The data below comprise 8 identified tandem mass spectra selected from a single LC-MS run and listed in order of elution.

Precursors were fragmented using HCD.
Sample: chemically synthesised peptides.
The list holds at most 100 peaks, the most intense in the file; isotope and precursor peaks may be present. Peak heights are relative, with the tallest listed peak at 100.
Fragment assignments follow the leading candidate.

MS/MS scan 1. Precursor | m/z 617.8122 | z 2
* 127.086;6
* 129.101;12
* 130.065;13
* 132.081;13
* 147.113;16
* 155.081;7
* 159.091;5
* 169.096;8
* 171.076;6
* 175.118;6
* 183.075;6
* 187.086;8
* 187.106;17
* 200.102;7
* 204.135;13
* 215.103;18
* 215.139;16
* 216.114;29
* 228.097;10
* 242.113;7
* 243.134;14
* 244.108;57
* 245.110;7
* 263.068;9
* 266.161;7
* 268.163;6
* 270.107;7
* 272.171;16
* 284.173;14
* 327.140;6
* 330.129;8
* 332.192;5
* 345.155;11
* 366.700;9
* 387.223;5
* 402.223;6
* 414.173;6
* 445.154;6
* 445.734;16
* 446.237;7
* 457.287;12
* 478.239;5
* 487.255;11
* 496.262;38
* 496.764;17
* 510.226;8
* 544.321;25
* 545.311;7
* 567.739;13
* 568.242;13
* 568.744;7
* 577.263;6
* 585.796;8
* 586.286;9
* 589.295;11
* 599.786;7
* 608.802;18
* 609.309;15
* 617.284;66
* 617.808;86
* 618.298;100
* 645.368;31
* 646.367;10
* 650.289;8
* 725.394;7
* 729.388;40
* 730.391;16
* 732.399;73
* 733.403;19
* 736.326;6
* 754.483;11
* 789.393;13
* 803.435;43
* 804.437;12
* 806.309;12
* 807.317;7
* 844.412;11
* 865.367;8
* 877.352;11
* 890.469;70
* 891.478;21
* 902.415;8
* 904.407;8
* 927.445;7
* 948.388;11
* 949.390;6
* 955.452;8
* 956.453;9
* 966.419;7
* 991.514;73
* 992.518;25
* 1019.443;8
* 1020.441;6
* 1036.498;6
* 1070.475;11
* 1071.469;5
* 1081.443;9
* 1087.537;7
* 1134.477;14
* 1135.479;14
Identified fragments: 175.118 y1 | 272.171 y2 | 457.287 y4 | 544.321 y5 | 645.368 y6 | 732.399 y7 | 366.700 y7++ | 803.435 y8 | 402.223 y8++ | 890.469 y9 | 445.734 y9++ | 991.514 y10 | 496.262 y10++ | 589.295 y11++ | 244.108 b2 | 345.155 b3 | 487.255 y10-H2O++ | 327.140 b3-H2O | 414.173 b4-H2O | 216.114 a2 | 608.802 parent-H2O++ | 617.808 parent++ | 159.091 immonium W | 245.110 b2 13C | 446.237 y9++ 13C | 496.764 y10++ 13C | 609.309 parent-H2O++ 13C | 646.367 y6 13C | 733.403 y7 13C | 804.437 y8 13C | 891.478 y9 13C | 992.518 y10 13C
Interpretation: GWTSASTSGKPR
Conf.: 99%
Formula: C52H83N17O18 | Monoisotopic mass: 1233.6102 Da | Observed mass: 1233.610 Da | Order not shown by the fragments: G9-K10

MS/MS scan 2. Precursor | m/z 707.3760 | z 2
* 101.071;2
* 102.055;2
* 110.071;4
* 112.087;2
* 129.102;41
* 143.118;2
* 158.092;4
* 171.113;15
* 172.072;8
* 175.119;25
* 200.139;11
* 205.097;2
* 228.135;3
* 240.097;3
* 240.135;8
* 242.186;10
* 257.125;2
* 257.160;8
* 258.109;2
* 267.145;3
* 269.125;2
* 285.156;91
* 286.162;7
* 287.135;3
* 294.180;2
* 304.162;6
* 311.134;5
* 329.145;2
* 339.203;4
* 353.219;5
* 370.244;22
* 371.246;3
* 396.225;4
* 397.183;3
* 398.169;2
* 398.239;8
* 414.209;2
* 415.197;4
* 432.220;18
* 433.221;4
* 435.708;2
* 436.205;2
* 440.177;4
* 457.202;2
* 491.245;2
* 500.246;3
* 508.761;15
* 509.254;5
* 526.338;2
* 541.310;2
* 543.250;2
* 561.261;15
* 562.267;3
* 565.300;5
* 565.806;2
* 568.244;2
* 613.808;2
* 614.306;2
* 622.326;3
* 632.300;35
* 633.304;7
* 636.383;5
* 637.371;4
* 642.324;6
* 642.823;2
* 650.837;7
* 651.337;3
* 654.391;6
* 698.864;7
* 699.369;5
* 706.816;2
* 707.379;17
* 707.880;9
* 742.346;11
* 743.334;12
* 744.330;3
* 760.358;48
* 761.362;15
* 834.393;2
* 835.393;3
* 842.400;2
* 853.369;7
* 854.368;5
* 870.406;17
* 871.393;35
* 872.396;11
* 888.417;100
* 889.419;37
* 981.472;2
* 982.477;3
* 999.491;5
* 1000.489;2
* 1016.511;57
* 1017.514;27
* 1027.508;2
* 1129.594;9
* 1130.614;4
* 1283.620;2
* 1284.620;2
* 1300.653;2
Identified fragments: 175.119 y1 | 304.162 y2 | 432.220 y3 | 561.261 y4 | 632.300 y5 | 760.358 y6 | 888.417 y7 | 1016.511 y8 | 508.761 y8++ | 1129.594 y9 | 565.300 y9++ | 622.326 y10++ | 1300.653 y11 | 650.837 y11++ | 171.113 b2 | 285.156 b3 | 398.239 b4 | 526.338 b5 | 654.391 b6 | 158.092 y1-NH3 | 287.135 y2-NH3 | 414.209 y3-H2O | 415.197 y3-NH3 | 543.250 y4-H2O | 742.346 y6-H2O | 743.334 y6-NH3 | 870.406 y7-H2O | 871.393 y7-NH3 | 435.708 y7-H2O++ | 999.491 y8-NH3 | 500.246 y8-NH3++ | 613.808 y10-NH3++ | 642.324 y11-NH3++ | 267.145 b3-H2O | 636.383 b6-H2O | 637.371 b6-NH3 | 143.118 a2 | 257.160 a3 | 370.244 a4 | 698.864 parent-NH3++ | 707.379 parent++ | 172.072 int. GN | 200.139 int. NL-CO | 228.135 int. NL | 240.097 int. EQ-H2O | 242.186 int. LK | 257.125 int. QQ | 258.109 int. EQ | 311.134 int. QAE-H2O | 329.145 int. QAE | 457.202 int. QQAE | 101.071 immonium Q | 102.055 immonium E | 112.087 immonium R-NH3 | 286.162 b3 13C | 371.246 a4 13C | 433.221 y3 13C | 562.267 y4 13C | 565.806 y9++ 13C | 614.306 y10-NH3++ 13C | 633.304 y5 13C | 642.823 y11-NH3++ 13C | 651.337 y11++ 13C | 699.369 parent-NH3++ 13C | 707.880 parent++ 13C | 761.362 y6 13C | 872.396 y7-NH3 13C | 889.419 y7 13C | 1000.489 y8-NH3 13C | 1017.514 y8 13C
Interpretation: LGNLKQQAEQER
Conf.: 99%
Formula: C58H100N20O21 | Monoisotopic mass: 1412.7372 Da | Observed mass: 1412.737 Da | Order not shown by the fragments: none

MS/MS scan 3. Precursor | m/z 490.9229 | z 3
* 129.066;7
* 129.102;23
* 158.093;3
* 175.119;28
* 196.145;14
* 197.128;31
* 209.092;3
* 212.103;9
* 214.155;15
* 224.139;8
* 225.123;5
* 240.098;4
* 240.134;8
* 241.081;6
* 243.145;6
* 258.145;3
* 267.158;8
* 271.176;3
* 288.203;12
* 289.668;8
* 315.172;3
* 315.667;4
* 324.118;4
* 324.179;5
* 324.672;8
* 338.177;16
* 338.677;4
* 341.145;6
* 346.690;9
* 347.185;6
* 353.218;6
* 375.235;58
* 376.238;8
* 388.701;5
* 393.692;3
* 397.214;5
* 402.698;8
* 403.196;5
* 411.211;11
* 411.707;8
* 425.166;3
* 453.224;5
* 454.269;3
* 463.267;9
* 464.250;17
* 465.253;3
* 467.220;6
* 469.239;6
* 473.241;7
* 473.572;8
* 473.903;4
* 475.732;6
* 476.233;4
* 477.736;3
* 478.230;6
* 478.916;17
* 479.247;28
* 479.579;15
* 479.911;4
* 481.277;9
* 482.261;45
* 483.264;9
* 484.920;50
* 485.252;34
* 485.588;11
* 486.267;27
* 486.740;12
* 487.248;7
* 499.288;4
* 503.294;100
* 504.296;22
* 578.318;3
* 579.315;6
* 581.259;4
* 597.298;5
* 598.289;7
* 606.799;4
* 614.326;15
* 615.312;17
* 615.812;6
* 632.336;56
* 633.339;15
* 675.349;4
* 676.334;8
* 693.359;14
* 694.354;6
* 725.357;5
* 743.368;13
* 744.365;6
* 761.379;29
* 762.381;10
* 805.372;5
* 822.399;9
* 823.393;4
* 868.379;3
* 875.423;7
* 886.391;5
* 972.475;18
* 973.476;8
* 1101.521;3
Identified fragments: 175.119 y1 | 288.203 y2 | 375.235 y3 | 503.294 y4 | 632.336 y5 | 761.379 y6 | 875.423 y7 | 972.475 y8 | 486.740 y8++ | 1101.521 y9 | 615.312 y10++ | 499.288 b4 | 158.093 y1-NH3 | 271.176 y2-NH3 | 486.267 y4-NH3 | 243.145 y4-H2O++ | 614.326 y5-H2O | 743.368 y6-H2O | 477.736 y8-H2O++ | 478.230 y8-NH3++ | 606.799 y10-NH3++ | 224.139 b2-H2O | 225.123 b2-NH3 | 353.218 b3-NH3 | 481.277 b4-H2O | 482.261 b4-NH3 | 579.315 b5-NH3 | 289.668 b5-H2O++ | 693.359 b6-NH3 | 346.690 b6-H2O++ | 347.185 b6-NH3++ | 822.399 b7-NH3 | 411.211 b7-H2O++ | 411.707 b7-NH3++ | 475.732 b8-H2O++ | 214.155 a2 | 484.920 parent-H2O+++ | 212.103 int. PN | 240.134 int. KE-H2O | 258.145 int. KE | 341.145 int. EPN | 469.239 int. KEPN | 376.238 y3 13C | 476.233 b8-H2O++ 13C | 483.264 b4-NH3 13C | 485.252 parent-H2O+++ 13C | 485.588 parent-H2O+++ 13C2 | 504.296 y4 13C | 615.812 y10++ 13C | 633.339 y5 13C | 744.365 y6-H2O 13C | 762.381 y6 13C | 973.476 y8 13C
Interpretation: QIKEPNEEQSLR
Conf.: 99%
Formula: C61H103N19O23 | Monoisotopic mass: 1469.7474 Da | Observed mass: 1469.747 Da | Order not shown by the fragments: Q1-I2

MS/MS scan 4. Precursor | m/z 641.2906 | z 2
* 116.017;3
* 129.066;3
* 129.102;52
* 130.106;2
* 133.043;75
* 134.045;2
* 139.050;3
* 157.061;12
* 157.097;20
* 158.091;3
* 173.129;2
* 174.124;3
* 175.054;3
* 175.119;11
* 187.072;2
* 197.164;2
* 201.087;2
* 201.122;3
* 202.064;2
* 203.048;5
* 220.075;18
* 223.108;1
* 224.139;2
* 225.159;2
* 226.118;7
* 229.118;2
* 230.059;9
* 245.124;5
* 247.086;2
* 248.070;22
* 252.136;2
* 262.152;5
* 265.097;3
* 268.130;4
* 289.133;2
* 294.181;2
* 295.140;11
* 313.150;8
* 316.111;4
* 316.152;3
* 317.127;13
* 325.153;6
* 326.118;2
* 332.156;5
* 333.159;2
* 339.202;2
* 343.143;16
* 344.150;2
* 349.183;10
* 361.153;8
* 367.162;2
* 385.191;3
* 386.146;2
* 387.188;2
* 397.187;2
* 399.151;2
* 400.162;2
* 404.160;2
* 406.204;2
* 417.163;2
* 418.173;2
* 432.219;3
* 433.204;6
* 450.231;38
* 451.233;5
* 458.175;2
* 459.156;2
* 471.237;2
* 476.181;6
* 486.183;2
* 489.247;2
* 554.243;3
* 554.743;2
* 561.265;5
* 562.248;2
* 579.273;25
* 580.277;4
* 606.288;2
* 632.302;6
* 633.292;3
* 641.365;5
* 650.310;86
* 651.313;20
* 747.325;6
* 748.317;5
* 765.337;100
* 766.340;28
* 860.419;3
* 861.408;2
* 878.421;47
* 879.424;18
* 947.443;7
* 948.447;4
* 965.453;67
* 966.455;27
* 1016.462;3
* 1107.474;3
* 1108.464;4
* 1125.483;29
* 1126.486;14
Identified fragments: 175.119 y1 | 262.152 y2 | 349.183 y3 | 450.231 y4 | 579.273 y5 | 650.310 y6 | 765.337 y7 | 878.421 y8 | 965.453 y9 | 1125.483 y10 | 157.097 b2 | 317.127 b3 | 404.160 b4 | 158.091 y1-NH3 | 245.124 y2-NH3 | 332.156 y3-NH3 | 432.219 y4-H2O | 433.204 y4-NH3 | 561.265 y5-H2O | 562.248 y5-NH3 | 632.302 y6-H2O | 747.325 y7-H2O | 748.317 y7-NH3 | 947.443 y9-H2O | 1108.464 y10-NH3 | 554.243 y10-H2O++ | 386.146 b4-H2O | 129.102 a2 | 289.133 a3 | 173.129 int. SL-CO | 187.072 int. DA | 201.087 int. AE | 201.122 int. SL | 220.075 int. C[Carbamidomethyl]S-CO | 229.118 int. LD | 230.059 int. C[Carbamidomethyl]S-H2O | 248.070 int. C[Carbamidomethyl]S | 316.111 int. DAE | 316.152 int. SLD | 343.143 int. C[Carbamidomethyl]SL-H2O | 361.153 int. C[Carbamidomethyl]SL | 387.188 int. SLDA | 417.163 int. DAET | 476.181 int. C[Carbamidomethyl]SLD | 133.043 immonium C(cam) | 130.106 a2 13C | 134.045 immonium C(cam) 13C | 333.159 y3-NH3 13C | 344.150 int. C[Carbamidomethyl]SL-H2O 13C | 451.233 y4 13C | 554.743 y10-H2O++ 13C | 580.277 y5 13C | 651.313 y6 13C | 766.340 y7 13C | 879.424 y8 13C | 948.447 y9-H2O 13C | 966.455 y9 13C | 1126.486 y10 13C
Interpretation: GVC[Carbamidomethyl]SLDAETSSR
Conf.: 99%
Formula: C49H84N16O22S | Monoisotopic mass: 1280.5667 Da | Observed mass: 1280.567 Da | Order not shown by the fragments: G1-V2

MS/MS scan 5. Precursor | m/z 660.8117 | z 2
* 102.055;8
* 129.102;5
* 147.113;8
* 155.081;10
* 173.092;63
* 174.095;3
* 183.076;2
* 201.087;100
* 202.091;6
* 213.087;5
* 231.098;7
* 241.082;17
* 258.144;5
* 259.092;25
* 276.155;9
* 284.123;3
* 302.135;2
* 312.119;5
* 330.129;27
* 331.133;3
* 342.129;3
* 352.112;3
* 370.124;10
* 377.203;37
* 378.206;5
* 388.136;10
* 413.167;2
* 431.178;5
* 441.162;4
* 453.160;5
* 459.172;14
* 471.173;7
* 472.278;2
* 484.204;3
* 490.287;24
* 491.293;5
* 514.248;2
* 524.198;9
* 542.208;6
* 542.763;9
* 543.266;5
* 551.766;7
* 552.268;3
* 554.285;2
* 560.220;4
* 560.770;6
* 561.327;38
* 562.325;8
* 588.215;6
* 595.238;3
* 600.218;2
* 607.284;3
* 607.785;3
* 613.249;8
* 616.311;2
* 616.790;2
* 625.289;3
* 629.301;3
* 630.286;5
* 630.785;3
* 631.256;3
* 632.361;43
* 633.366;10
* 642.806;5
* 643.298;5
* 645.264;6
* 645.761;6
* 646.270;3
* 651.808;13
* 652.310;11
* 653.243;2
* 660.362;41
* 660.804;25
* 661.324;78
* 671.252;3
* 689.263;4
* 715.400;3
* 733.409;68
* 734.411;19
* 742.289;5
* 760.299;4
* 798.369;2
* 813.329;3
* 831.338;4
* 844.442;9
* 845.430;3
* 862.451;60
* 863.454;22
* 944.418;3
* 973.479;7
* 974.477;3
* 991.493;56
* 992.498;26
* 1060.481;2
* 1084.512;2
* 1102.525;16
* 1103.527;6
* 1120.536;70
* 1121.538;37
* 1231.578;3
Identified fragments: 147.113 y1 | 276.155 y2 | 377.203 y3 | 490.287 y4 | 561.327 y5 | 632.361 y6 | 733.409 y7 | 862.451 y8 | 991.493 y9 | 1120.536 y10 | 560.770 y10++ | 625.289 y11++ | 201.087 b2 | 330.129 b3 | 459.172 b4 | 588.215 b5 | 689.263 b6 | 760.299 b7 | 831.338 b8 | 944.418 b9 | 129.102 y1-H2O | 258.144 y2-H2O | 472.278 y4-H2O | 715.400 y7-H2O | 844.442 y8-H2O | 845.430 y8-NH3 | 973.479 y9-H2O | 1102.525 y10-H2O | 551.766 y10-H2O++ | 1231.578 y11-H2O | 183.076 b2-H2O | 312.119 b3-H2O | 441.162 b4-H2O | 671.252 b6-H2O | 742.289 b7-H2O | 813.329 b8-H2O | 173.092 a2 | 302.135 a3 | 431.178 a4 | 560.220 a5 | 651.808 parent-H2O++ | 213.087 int. ET-H2O | 231.098 int. ET | 241.082 int. EE-H2O | 259.092 int. EE | 370.124 int. EEE-H2O | 388.136 int. EEE | 102.055 immonium E | 174.095 a2 13C | 202.091 b2 13C | 331.133 b3 13C | 378.206 y3 13C | 491.293 y4 13C | 552.268 y10-H2O++ 13C | 562.325 y5 13C | 633.366 y6 13C | 652.310 parent-H2O++ 13C | 734.411 y7 13C | 863.454 y8 13C | 974.477 y9-H2O 13C | 992.498 y9 13C | 1103.527 y10-H2O 13C | 1121.538 y10 13C
Interpretation: AEEEETAALTEK
Conf.: 99%
Formula: C54H89N13O25 | Monoisotopic mass: 1319.6093 Da | Observed mass: 1319.609 Da | Order not shown by the fragments: none

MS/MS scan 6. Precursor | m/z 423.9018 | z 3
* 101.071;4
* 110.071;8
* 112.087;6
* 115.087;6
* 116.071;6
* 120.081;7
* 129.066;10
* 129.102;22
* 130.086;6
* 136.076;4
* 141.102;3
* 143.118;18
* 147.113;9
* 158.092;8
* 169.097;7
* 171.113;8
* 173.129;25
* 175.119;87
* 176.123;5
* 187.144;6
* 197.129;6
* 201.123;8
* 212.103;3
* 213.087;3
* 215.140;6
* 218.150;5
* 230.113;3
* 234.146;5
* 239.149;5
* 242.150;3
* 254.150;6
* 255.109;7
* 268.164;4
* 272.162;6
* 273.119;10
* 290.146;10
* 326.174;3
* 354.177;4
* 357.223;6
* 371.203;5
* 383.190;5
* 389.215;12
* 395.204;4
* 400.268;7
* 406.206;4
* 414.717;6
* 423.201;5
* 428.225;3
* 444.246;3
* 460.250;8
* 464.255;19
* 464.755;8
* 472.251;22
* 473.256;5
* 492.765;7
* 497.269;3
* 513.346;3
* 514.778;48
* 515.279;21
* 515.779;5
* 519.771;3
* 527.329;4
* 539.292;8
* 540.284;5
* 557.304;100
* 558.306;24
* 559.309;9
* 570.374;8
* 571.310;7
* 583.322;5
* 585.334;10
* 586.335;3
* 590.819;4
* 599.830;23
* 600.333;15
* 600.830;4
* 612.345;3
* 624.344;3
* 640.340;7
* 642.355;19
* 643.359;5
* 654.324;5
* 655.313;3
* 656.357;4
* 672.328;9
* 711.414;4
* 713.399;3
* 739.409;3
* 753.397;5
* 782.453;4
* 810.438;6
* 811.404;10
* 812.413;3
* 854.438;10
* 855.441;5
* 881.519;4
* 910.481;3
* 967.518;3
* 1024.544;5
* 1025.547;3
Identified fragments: 175.119 y1 | 290.146 y2 | 389.215 y3 | 460.250 y4 | 557.304 y5 | 672.328 y6 | 414.717 y7++ | 464.255 y8++ | 514.778 y9++ | 599.830 y11++ | 129.066 b2 | 242.150 b3 | 713.399 b7 | 810.438 b8 | 158.092 y1-NH3 | 273.119 y2-NH3 | 371.203 y3-H2O | 539.292 y5-H2O | 540.284 y5-NH3 | 654.324 y6-H2O | 811.404 y7-NH3 | 406.206 y7-NH3++ | 910.481 y8-NH3 | 590.819 y11-H2O++ | 101.071 a2 | 782.453 a8 | 141.102 int. PA-CO | 143.118 int. GL-CO | 169.097 int. PA | 171.113 int. GL | 173.129 int. TV-CO | 187.144 int. LT-CO | 197.129 int. LT-H2O | 201.123 int. TV | 213.087 int. DP | 215.140 int. LT | 254.150 int. GLT-H2O | 268.164 int. PAV | 272.162 int. GLT | 357.223 int. TVR | 383.190 int. DPAV | 472.251 int. TVRD | 112.087 immonium R-NH3 | 176.123 y1 13C | 464.755 y8++ 13C | 473.256 int. TVRD 13C | 515.279 y9++ 13C | 515.779 y9++ 13C2 | 558.306 y5 13C | 559.309 y5 13C2 | 600.333 y11++ 13C | 600.830 y11++ 13C2 | 812.413 y7-NH3 13C
Interpretation: AGLTVRDPAVDR
Conf.: 99%
Formula: C53H92N18O18 | Monoisotopic mass: 1268.6837 Da | Observed mass: 1268.684 Da | Order not shown by the fragments: none

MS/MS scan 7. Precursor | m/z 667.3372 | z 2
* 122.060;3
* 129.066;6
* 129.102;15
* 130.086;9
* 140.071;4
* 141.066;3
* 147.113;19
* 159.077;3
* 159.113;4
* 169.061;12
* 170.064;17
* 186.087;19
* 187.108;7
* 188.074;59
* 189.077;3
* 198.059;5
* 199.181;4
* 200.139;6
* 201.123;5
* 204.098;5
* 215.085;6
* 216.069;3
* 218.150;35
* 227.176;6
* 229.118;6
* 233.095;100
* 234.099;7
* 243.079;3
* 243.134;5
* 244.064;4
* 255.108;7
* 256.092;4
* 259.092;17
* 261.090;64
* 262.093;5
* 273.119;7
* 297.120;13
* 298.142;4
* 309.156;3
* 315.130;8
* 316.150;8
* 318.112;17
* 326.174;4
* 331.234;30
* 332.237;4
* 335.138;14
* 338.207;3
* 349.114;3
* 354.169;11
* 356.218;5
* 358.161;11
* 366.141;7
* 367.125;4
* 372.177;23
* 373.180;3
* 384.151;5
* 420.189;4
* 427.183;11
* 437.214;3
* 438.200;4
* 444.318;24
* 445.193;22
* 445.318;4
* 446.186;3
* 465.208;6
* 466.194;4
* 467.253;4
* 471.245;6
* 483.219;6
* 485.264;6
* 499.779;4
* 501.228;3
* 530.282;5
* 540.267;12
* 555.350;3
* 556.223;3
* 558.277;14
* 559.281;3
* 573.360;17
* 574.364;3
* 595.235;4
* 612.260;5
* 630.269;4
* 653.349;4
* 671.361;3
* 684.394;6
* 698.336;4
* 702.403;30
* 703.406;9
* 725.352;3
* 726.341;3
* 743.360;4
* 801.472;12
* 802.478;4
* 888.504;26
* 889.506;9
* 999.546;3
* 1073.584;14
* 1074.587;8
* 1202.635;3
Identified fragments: 147.113 y1 | 218.150 y2 | 331.234 y3 | 444.318 y4 | 573.360 y5 | 702.403 y6 | 801.472 y7 | 888.504 y8 | 1073.584 y10 | 1202.635 y11 | 261.090 b2 | 318.112 b3 | 129.102 y1-H2O | 130.086 y1-NH3 | 200.139 y2-H2O | 201.123 y2-NH3 | 555.350 y5-H2O | 684.394 y6-H2O | 499.779 y9-H2O++ | 243.079 b2-H2O | 233.095 a2 | 159.113 int. SV-CO | 186.087 int. GQ | 187.108 int. SV | 199.181 int. LL-CO | 227.176 int. LL | 229.118 int. VE | 243.134 int. EL | 255.108 int. GQS-H2O | 259.092 int. EE | 273.119 int. GQS | 297.120 int. EGQ-H2O | 298.142 int. SVE-H2O | 315.130 int. EGQ | 316.150 int. SVE | 338.207 int. ELL-H2O | 356.218 int. ELL | 358.161 int. VEE | 372.177 int. EEL | 445.193 int. SVEE | 471.245 int. VEEL | 485.264 int. EELL | 234.099 a2 13C | 262.093 b2 13C | 332.237 y3 13C | 373.180 int. EEL 13C | 445.318 y4 13C | 574.364 y5 13C | 703.406 y6 13C | 802.478 y7 13C | 889.506 y8 13C | 1074.587 y10 13C
Interpretation: MEGQSVEELLAK
Conf.: 99%
Formula: C56H96N14O21S | Monoisotopic mass: 1332.6595 Da | Observed mass: 1332.660 Da | Order not shown by the fragments: none

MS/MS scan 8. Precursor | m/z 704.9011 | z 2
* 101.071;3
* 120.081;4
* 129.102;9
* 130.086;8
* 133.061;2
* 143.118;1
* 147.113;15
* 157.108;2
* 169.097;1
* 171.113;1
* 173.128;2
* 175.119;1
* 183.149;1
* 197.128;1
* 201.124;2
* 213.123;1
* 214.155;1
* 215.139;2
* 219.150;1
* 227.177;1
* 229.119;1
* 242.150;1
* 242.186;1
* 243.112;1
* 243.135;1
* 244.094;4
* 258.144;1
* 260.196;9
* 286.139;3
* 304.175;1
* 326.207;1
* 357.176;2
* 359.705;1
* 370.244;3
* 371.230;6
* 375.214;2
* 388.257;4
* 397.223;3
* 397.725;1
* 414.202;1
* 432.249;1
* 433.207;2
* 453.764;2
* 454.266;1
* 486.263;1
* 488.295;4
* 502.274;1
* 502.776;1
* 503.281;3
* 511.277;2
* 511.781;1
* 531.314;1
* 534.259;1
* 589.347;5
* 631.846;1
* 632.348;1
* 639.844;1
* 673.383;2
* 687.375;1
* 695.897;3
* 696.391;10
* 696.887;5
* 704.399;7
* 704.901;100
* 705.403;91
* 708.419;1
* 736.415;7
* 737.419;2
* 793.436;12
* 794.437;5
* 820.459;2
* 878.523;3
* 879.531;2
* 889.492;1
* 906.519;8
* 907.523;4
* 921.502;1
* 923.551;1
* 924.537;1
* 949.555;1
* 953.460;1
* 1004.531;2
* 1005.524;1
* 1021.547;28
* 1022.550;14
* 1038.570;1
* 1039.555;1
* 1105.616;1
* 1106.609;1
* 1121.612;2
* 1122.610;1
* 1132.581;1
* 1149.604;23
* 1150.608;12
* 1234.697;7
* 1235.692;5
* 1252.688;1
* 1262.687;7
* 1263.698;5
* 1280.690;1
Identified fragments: 147.113 y1 | 260.196 y2 | 388.257 y3 | 503.281 y4 | 673.383 y6 | 820.459 y7 | 921.502 y8 | 1105.616 y10 | 1252.688 y11 | 304.175 b2 | 375.214 b3 | 488.295 b4 | 589.347 b5 | 736.415 b6 | 793.436 b7 | 397.223 b7++ | 906.519 b8 | 453.764 b8++ | 1021.547 b9 | 511.277 b9++ | 1149.604 b10 | 1262.687 b11 | 631.846 b11++ | 129.102 y1-H2O | 130.086 y1-NH3 | 242.186 y2-H2O | 370.244 y3-H2O | 371.230 y3-NH3 | 486.263 y4-NH3 | 1234.697 y11-H2O | 359.705 b6-H2O++ | 889.492 b8-NH3 | 1004.531 b9-NH3 | 502.274 b9-H2O++ | 1132.581 b10-NH3 | 708.419 a6 | 878.523 a8 | 1121.612 a10 | 695.897 parent-H2O++ | 696.391 parent-NH3++ | 704.901 parent++ | 143.118 int. GL-CO | 171.113 int. GL | 197.128 int. LT-H2O | 201.124 int. LD-CO | 214.155 int. QI-CO | 215.139 int. LT | 229.119 int. LD | 242.150 int. QI | 244.094 int. DQ | 286.139 int. GLD | 357.176 int. LDQ | 433.207 int. FGLD | 101.071 immonium Q | 120.081 immonium F | 397.725 b7++ 13C | 454.266 b8++ 13C | 502.776 b9-H2O++ 13C | 511.781 b9++ 13C | 632.348 b11++ 13C | 696.887 parent-NH3++ 13C | 705.403 parent++ 13C | 737.419 b6 13C | 794.437 b7 13C | 879.531 a8 13C | 907.523 b8 13C | 1022.550 b9 13C | 1122.610 a10 13C | 1150.608 b10 13C | 1235.692 y11-H2O 13C | 1263.698 b11 13C
Interpretation: RFALTFGLDQIK
Conf.: 99%
Formula: C66H105N17O17 | Monoisotopic mass: 1407.7874 Da | Observed mass: 1407.788 Da | Order not shown by the fragments: none